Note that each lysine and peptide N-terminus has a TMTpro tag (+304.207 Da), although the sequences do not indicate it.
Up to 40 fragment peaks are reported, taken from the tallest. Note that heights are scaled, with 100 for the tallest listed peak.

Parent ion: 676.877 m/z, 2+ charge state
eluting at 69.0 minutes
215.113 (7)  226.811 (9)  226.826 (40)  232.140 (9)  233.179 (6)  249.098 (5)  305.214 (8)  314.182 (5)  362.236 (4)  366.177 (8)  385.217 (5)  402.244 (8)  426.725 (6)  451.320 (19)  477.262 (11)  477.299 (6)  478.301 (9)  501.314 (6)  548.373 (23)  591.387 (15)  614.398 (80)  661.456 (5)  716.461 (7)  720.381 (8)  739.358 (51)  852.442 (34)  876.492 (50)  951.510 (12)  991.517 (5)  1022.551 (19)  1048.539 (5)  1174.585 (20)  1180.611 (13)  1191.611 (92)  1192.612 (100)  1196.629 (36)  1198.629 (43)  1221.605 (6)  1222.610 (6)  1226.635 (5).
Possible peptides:
  GDFDLVAVGR, probability 0.99
Mods: only the fixed ones | Formula: C54[13C]7H98N14[15N]2O18 | Intensity explained: 39% | Backbone bonds with an ion: 7 of 9 | Neutral mass: 1351.739 Da
Interpreted peaks:
614.398 → y6
739.358 → b4
876.492 → y8
852.442 → b5
1022.551 → b7
951.510 → b6
477.262 → b2
232.140 → y2
402.244 → y4
305.214 → tag ion
215.113 → y2-NH3
501.314 → y5
991.517 → y9
385.217 → y4-NH3
314.182 → y3-NH3
362.236 → b1

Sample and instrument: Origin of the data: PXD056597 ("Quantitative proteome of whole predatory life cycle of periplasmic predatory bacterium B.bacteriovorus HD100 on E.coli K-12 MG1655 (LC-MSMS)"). Sample species: Bdellovibrio bacteriovorus HD100. Sample details: strain: HD100 and K-12 MG1655; material: cell pellet; genotype: wild type; medium: Ca/HEPES buffer. The sample was digested using trypsin. Note that the instrument was Orbitrap Fusion Lumos.